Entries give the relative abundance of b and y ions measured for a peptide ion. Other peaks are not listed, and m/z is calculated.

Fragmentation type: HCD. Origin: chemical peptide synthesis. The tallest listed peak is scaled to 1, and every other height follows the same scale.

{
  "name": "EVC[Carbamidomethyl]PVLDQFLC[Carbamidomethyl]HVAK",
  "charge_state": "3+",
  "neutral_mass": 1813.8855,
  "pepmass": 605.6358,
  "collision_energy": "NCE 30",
  "Mz": [147.113, 218.150, 229.118, 317.218, 364.200, 389.149, 454.277, 501.763, 559.277, 585.270, 614.308, 615.819, 665.353, 713.879, 727.392, 793.895, 874.460, 1002.519, 1117.546, 1230.630],
  "abundance": [0.08, 0.09, 0.08, 0.02, 0.02, 0.02, 0.07, 0.02, 0.05, 0.05, 0.15, 0.21, 0.12, 1.00, 0.14, 0.33, 0.11, 0.07, 0.14, 0.16],
  "annotation": ["y1", "y2", "b2", "y3", "y6^2", "b3", "y4", "y8^2", "y9^2", "b5", "y5", "y10^2", "y11^2", "y12^2", "y6", "y13^2", "y7", "y8", "y9", "y10"]
}

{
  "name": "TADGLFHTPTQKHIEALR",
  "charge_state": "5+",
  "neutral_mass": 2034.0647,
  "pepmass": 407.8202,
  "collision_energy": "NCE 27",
  "Mz": [173.092, 175.119, 359.240, 369.716, 477.600, 488.283, 526.623, 548.317, 583.325, 596.844, 601.367, 621.667, 647.367, 715.897, 738.426],
  "abundance": [0.42, 0.52, 0.28, 0.47, 0.35, 0.56, 0.28, 0.28, 1.00, 0.71, 0.26, 0.47, 0.46, 0.17, 0.50],
  "annotation": ["b2", "y1", "y3", "y6^2", "y12^3", "y4", "y13^3", "y9^2", "y15^3", "y10^2", "y5", "y16^3", "y11^2", "y12^2", "y6"]
}

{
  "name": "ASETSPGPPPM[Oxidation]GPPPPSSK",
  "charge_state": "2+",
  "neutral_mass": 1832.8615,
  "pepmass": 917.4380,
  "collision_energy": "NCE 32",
  "Mz": [147.113, 159.076, 234.145, 288.119, 418.230, 515.282, 554.279, 573.251, 612.335, 631.316, 679.842, 709.388, 727.326, 766.409, 913.445, 1010.498, 1107.550, 1125.488, 1261.625, 1358.677],
  "abundance": [0.10, 0.06, 0.12, 0.03, 0.29, 0.56, 0.22, 0.34, 0.44, 0.50, 0.10, 0.46, 0.10, 0.29, 0.06, 0.21, 0.36, 0.10, 1.00, 0.06],
  "annotation": ["y1", "b2", "y2", "b3", "y4", "y5", "y11^2", "b6", "y6", "y13^2", "y14^2", "y7", "b8", "y8", "y9", "y10", "y11", "b12", "y13", "y14"]
}

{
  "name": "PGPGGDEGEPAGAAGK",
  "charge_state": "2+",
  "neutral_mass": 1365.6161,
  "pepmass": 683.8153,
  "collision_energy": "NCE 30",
  "Mz": [147.113, 155.081, 204.134, 275.171, 309.156, 481.204, 571.320, 606.778, 635.289, 757.384, 796.311, 886.427, 1092.459, 1115.496, 1163.496],
  "abundance": [0.14, 0.09, 0.33, 0.18, 0.07, 0.16, 0.42, 1.00, 0.32, 0.17, 0.30, 0.20, 0.11, 0.12, 0.12],
  "annotation": ["y1", "b2", "y2", "y3", "b4", "b6", "y7", "y14^2", "y15^2", "y9", "b9", "y10", "b13", "y13", "b14"]
}

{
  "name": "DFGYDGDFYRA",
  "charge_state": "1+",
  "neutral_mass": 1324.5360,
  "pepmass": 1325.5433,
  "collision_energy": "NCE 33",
  "Mz": [246.156, 263.103, 320.124, 409.219, 483.187, 556.288, 598.214, 655.236, 671.315, 728.336, 770.263, 843.363, 917.331, 1006.427, 1063.448, 1080.395, 1210.516, 1236.496],
  "abundance": [0.04, 0.05, 0.15, 0.05, 0.06, 0.76, 0.05, 0.04, 0.02, 1.00, 0.05, 0.03, 0.03, 0.01, 0.03, 0.01, 0.43, 0.04],
  "annotation": ["y2", "b2", "b3", "y3", "b4", "y4", "b5", "b6", "y5", "y6", "b7", "y7", "b8", "y8", "y9", "b9", "y10", "b10"]
}

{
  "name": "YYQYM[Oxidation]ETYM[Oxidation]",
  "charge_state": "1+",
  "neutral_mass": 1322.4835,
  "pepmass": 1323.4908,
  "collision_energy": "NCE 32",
  "Mz": [166.053, 327.134, 329.117, 430.164, 455.193, 559.207, 618.256, 706.242, 765.291],
  "abundance": [0.51, 0.48, 0.60, 0.14, 1.00, 0.03, 0.23, 0.07, 0.08],
  "annotation": ["y1", "b2", "y2", "y3", "b3", "y4", "b4", "y5", "b5"]
}

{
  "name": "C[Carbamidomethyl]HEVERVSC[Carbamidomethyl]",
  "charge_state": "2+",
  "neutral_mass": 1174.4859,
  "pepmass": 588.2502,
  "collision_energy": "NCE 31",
  "Mz": [179.048, 266.081, 298.097, 365.149, 406.179, 427.139, 455.714, 499.230, 508.235, 521.250, 526.208, 650.293, 655.250, 749.361, 811.352, 878.404, 910.420, 997.452, 1015.463],
  "abundance": [0.14, 0.14, 0.73, 0.01, 0.07, 0.26, 0.06, 0.17, 0.54, 0.10, 0.06, 0.22, 0.02, 0.47, 0.03, 1.00, 0.04, 0.06, 0.04],
  "annotation": ["y1", "y2", "b2", "y3", "b6^2", "b3", "b7^2", "b8^2", "y8^2", "y4", "b4", "y5", "b5", "y6", "b6", "y7", "b7", "b8", "y8"]
}

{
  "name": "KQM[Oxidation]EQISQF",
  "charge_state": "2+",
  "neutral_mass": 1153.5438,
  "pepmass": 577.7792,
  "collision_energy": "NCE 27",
  "Mz": [166.086, 257.161, 294.145, 331.152, 381.177, 387.694, 404.196, 431.210, 494.261, 495.240, 533.239, 622.320, 661.297, 774.381, 861.413, 898.398, 989.472],
  "abundance": [0.35, 0.01, 0.23, 0.19, 0.22, 0.13, 0.05, 0.19, 0.04, 0.06, 0.08, 0.02, 0.55, 1.00, 0.41, 0.01, 0.30],
  "annotation": ["y1", "b2", "y2", "b5^2", "y3", "b6^2", "b3", "b7^2", "y4", "b8^2", "b4", "y5", "b5", "b6", "b7", "y7", "b8"]
}